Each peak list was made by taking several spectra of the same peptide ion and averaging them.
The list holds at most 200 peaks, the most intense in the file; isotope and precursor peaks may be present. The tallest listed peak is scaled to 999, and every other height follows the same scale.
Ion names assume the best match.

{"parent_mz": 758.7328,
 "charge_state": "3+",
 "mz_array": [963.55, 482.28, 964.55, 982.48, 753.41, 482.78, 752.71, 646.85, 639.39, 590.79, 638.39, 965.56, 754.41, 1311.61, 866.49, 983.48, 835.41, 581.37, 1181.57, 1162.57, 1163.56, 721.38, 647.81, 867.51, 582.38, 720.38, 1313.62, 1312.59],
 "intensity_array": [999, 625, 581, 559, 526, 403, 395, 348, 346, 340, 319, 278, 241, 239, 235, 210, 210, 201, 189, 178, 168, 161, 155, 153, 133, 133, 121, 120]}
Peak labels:
m/z 482.28: y9^2
m/z 482.78: y9^2 iso1
m/z 581.37: y5
m/z 582.38: y5 iso1
m/z 590.79: b10^2
m/z 638.39: y6
m/z 646.85: y12^2
m/z 647.81: b11-NH3^2
m/z 720.38: b6
m/z 752.71: parent-H2O^3
m/z 753.41: y7
m/z 754.41: y7 iso1
m/z 835.41: b7
m/z 866.49: y8
m/z 867.51: y8 iso1
m/z 963.55: y9
m/z 964.55: y9 iso1
m/z 965.56: y9 iso2
m/z 982.48: b8
m/z 983.48: b8 iso1
m/z 1162.57: b10-H2O
m/z 1163.56: b10-NH3
m/z 1311.61: b11
m/z 1312.59: b11 iso1
m/z 1313.62: b11 iso2
Plausible peptides: {"KDVYTLDFPTMPIDGPPVIR": "90%"}
Elemental formula: C105H164N24O30S | Theoretical neutral mass: 2273.1766 Da | Bonds covered: 9 of 19 | Order not shown by the fragments: K1-L6, P9-T10, P16-R20

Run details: The origin of the sample is Zea mays. These are CID spectra.